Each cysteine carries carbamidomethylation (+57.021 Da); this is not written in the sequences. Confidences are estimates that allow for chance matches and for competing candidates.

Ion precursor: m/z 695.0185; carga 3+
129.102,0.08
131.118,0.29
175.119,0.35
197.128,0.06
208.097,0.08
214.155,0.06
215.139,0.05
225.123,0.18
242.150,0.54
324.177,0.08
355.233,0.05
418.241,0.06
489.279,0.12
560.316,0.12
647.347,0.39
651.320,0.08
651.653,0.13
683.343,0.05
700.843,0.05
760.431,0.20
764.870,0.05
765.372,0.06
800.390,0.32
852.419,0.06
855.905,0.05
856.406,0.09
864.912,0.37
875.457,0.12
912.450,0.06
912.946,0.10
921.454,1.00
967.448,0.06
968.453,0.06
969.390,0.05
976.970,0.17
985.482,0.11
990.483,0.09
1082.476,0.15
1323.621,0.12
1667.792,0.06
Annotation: no assignments
Top hit: not identified

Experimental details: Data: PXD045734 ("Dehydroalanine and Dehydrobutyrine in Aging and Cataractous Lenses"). Material from Homo sapiens was analysed. Experimental condition: material: lens fiber cells; extract: urea-insoluble fraction. Proteins were cut into peptides with trypsin. MS2 spectra: HCD, acquired on Q Exactive.